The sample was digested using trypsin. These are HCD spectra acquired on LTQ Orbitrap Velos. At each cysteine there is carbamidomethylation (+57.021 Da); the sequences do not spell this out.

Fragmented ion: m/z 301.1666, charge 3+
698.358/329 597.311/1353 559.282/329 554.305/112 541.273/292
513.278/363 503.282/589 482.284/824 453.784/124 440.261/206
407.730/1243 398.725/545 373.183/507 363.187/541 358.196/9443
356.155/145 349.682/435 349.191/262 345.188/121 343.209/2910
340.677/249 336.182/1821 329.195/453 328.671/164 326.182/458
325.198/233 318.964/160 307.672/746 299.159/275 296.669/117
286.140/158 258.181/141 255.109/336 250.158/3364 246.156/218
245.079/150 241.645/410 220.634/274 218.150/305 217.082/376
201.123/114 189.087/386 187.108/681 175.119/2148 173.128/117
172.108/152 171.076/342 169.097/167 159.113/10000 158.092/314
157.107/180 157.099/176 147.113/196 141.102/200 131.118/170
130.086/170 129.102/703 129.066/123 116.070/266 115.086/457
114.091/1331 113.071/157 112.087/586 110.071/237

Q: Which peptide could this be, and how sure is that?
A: SVTDRPAR (confidence 99%)

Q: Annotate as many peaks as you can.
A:
ion	m/z
a2	159.113
y6++	358.196
y4++	250.158
y3	343.209
y1	175.119
y5-NH3	597.311
y7++	407.730
y4-NH3	482.284
y5++	307.672
b2	187.108
imm R-NH3	112.087
y7-H2O++	398.725
internal TDR	373.183
y3-NH3	326.182
y6-NH3++	349.682
y4-NH3++	241.645
internal TD-CO	189.087
internal TD	217.082
y6-NH3	698.358
b5	559.282
y1-NH3	158.092
b5-H2O	541.273
y5-NH3++	299.159
y6-H2O++	349.191
y3-H2O	325.198
y2	246.156
y1-H2O	157.107
b2-H2O	169.097
b6++	328.671
y3++	172.108
internal VT-CO	173.128
internal VT	201.123

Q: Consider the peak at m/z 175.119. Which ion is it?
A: The ion observed at m/z 175.119 is y1. It represents the last residue (R), charge 1+.

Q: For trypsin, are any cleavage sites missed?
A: No, none.

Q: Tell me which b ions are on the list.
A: b2, b5 and b6.

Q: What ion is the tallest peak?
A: The ion at m/z 159.113 is a2, corresponding to the first 2 residues (SV), charge 1+, minus CO.